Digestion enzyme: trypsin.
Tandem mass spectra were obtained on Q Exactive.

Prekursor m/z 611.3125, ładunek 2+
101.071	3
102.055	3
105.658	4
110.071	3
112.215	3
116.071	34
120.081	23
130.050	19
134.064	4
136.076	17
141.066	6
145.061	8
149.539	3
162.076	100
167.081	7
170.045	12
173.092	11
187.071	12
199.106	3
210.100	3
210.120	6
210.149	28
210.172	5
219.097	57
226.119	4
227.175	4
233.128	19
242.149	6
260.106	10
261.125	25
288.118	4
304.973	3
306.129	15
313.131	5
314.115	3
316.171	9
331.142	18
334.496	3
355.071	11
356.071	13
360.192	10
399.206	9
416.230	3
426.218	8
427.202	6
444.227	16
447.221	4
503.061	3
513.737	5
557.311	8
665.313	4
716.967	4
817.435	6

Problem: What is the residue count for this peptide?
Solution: Its length is 11 residues.

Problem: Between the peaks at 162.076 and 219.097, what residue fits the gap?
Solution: The two peaks differ by 57.021; this matches glycine (G), residue mass 57.021.

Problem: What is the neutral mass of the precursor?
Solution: 1220.610 Da, which is the difference m/z − 1.00728 multiplied by 2.

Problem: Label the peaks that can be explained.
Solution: 162.076 is y(1), 219.097 is y(2), 306.129 is y(3), 665.313 is y(6), 260.106 is b(2), 331.142 is b(3), 444.227 is b(4), 557.311 is b(5), 817.435 is b(7), 288.118 is y(3)-H2O, 313.131 is b(3)-H2O, 314.115 is b(3)-NH3, 426.218 is b(4)-H2O, 427.202 is b(4)-NH3, 101.071 is a(1), 416.230 is a(4), 145.061 is internal SG, 227.175 is internal LL, 233.128 is internal PY-CO, 261.125 is internal PY, 316.171 is internal MAL, 360.192 is internal PYV, 447.221 is internal PYVS, 136.076 is Imm-Y

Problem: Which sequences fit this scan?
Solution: QMALLPYVSGE(me)
Estimated confidence: probable, 90%